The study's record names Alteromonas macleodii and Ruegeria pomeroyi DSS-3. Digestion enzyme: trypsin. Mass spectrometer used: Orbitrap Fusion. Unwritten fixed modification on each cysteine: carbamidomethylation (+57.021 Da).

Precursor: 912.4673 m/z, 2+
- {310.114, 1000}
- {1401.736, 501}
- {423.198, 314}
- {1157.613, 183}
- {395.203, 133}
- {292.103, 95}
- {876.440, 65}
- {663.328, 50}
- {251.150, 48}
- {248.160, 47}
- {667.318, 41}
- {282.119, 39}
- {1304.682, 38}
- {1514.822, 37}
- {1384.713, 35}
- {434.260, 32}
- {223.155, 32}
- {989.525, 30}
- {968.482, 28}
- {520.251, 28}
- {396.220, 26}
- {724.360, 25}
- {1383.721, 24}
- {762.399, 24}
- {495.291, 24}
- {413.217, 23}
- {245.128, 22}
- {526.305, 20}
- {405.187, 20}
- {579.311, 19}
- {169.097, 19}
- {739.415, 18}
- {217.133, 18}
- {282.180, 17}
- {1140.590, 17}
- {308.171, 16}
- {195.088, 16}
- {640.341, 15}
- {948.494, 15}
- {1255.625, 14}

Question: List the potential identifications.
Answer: DGHLPFPAINVNDSVTK
Chance of being right: 99%

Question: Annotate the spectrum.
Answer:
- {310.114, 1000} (b3)
- {1401.736, 501} (y13)
- {423.198, 314} (b4)
- {1157.613, 183} (y11)
- {395.203, 133} (a4)
- {292.103, 95} (b3-H2O)
- {876.440, 65} (y8)
- {663.328, 50} (y6)
- {251.150, 48} (internal HL)
- {248.160, 47} (y2)
- {667.318, 41} (b6)
- {282.119, 39} (a3)
- {1304.682, 38} (y12)
- {1514.822, 37} (y14)
- {1384.713, 35} (y13-NH3)
- {434.260, 32} (y4)
- {223.155, 32} (internal HL-CO)
- {989.525, 30} (y9)
- {968.482, 28} (?)
- {520.251, 28} (b5)
- {396.220, 26} (?)
- {724.360, 25} (?)
- {1383.721, 24} (y13-H2O)
- {762.399, 24} (y7)
- {495.291, 24} (internal PAINV)
- {413.217, 23} (internal PFPA)
- {245.128, 22} (internal PF)
- {526.305, 20} (internal PFPAI)
- {405.187, 20} (b4-H2O)
- {579.311, 19} (y11^2)
- {169.097, 19} (internal PA)
- {739.415, 18} (?)
- {217.133, 18} (internal PF-CO)
- {282.180, 17} (internal PAI)
- {1140.590, 17} (y11-NH3)
- {308.171, 16} (internal GHL)
- {195.088, 16} (internal GH)
- {640.341, 15} (internal PFPAIN)
- {948.494, 15} (b9)
- {1255.625, 14} (?)

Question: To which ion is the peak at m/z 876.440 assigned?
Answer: Ion y8 is the peak at m/z 876.440: the last 8 residues (NVNDSVTK), charge 1+.

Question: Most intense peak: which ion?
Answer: The signal at m/z 310.114 corresponds to b3, namely the first 3 residues (DGH), charge 1+.

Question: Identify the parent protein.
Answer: Adenosylhomocysteinase (ahcY, Q5LLR0, Ruegeria pomeroyi), residues 202 to 218.